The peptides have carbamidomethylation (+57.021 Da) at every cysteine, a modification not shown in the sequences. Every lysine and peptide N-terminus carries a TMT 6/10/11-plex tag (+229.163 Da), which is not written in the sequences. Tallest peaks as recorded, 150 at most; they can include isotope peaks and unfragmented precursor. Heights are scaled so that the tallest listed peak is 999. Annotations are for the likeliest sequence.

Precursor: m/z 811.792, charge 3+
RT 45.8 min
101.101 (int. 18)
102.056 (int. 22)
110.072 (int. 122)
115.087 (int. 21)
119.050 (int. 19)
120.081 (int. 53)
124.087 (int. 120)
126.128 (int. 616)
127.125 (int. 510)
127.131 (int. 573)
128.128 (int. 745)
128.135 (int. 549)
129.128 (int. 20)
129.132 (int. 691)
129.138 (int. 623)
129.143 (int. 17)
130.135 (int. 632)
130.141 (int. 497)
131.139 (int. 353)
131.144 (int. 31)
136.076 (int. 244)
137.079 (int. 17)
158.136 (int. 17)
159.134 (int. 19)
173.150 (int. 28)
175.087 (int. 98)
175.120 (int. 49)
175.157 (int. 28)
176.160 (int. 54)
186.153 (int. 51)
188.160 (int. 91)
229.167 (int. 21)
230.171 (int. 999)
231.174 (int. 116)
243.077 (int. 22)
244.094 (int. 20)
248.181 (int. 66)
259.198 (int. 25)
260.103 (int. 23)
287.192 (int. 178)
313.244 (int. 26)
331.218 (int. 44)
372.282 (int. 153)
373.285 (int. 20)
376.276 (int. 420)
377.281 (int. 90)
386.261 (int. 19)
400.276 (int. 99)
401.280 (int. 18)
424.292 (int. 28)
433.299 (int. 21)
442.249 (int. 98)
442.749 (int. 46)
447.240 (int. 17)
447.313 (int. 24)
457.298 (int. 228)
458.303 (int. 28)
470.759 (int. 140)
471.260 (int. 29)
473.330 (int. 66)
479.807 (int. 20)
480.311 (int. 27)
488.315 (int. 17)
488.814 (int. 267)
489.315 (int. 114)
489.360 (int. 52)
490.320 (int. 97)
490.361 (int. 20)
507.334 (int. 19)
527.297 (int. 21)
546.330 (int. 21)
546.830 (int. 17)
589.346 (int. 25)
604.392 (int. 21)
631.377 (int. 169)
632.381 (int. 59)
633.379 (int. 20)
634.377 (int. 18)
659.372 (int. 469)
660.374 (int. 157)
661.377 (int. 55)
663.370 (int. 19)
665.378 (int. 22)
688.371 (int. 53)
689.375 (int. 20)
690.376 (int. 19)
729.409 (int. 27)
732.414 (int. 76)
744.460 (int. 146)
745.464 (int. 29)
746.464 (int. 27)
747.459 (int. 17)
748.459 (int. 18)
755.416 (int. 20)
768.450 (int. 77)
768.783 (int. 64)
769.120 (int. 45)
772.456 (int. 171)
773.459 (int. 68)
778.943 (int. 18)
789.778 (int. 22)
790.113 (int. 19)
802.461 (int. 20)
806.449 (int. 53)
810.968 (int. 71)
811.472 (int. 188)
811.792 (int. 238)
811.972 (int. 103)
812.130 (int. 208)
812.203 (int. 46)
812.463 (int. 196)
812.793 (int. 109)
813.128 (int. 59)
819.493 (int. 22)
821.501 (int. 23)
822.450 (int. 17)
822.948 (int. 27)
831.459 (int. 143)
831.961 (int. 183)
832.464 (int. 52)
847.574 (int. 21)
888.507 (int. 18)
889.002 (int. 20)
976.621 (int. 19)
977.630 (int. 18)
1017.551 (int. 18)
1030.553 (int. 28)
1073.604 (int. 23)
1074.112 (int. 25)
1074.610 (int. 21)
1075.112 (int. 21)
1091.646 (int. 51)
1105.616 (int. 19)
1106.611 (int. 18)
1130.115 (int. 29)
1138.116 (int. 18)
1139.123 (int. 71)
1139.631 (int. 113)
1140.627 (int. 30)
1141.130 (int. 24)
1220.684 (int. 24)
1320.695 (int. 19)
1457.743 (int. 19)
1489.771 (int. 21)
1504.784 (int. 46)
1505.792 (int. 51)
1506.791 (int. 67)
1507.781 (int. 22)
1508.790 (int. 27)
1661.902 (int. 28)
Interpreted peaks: y1 +K 376.276; y3 +KN 847.574; y3(2+) 424.292; y4 +E 976.621; y4(2+) 488.814; y5 +D 1091.646; y5(2+) 546.330; y6 +E 1220.684; y11 1661.902; y11(2+) 831.459; y14(2+) +GW(ox)I 1017.551; b1 +G 287.192; b2 +I 400.276; b3 +G 457.298; b4 +W(ox) 659.372; b5 +I 772.456; b12 1457.743; y4-H2O(2+) 479.807; y11-H2O(2+) 822.450; y11-NH3(2+) 822.948; a1 259.198; a2 372.282; a4 631.377; a5 744.460; prec(3+) 811.792; E immonium 102.056; whole tag 230.171; reporter 126.128; reporter 127.125; reporter 127.131; reporter 128.128; reporter 128.135; reporter 129.128; reporter 129.132; reporter 129.138; reporter 129.143; reporter 130.135; reporter 130.141; reporter 131.139; reporter 131.144; whole tag iso1 231.174; a2 iso1 373.285; y1 iso1 377.281; b2 iso1 401.280; b3 iso1 458.303; y4(2+) iso1 489.315; y5(2+) iso1 546.830; a4 iso1 632.381; a4 iso2 633.379; b4 iso1 660.374; b4 iso2 661.377; a5 iso1 745.464; a5 iso2 746.464; b5 iso1 773.459; prec(3+) iso1 812.130; prec(3+) iso2 812.463; prec(3+) iso3 812.793; y11(2+) iso1 831.961; y11(2+) iso2 832.464; y4 iso1 977.630
Top hit: GIGW(ox)IPSGSLEDEKNK, fairly confident
PTMs: oxidation on W4 | Theoretical neutral mass: 2432.3520 Da | Matched intensity: 75% | Cleavages seen: 10 of 15 | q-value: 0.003 | Organism: Mus musculus | Precursor neutral mass: 2432.354 Da | Residues the ladder does not order: P6-L10, K14-N15

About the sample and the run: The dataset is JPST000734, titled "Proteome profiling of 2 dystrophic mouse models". Species sampled: Mus musculus. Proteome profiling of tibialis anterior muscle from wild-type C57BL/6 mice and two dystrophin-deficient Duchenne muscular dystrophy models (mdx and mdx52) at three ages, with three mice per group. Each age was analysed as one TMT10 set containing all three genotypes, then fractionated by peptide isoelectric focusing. Sample details: strain: C57BL/6 background; material: tibialis anterior muscle; health: mixed: healthy and Duchenne muscular dystrophy models; time: 16 weeks of age; multiplexed genotypes: wild type, mdx, mdx52 (3 mice each); fraction: IEF fraction 70. Protease used: trypsin. The fragmentation method was HCD, and the measurements were made on Q Exactive.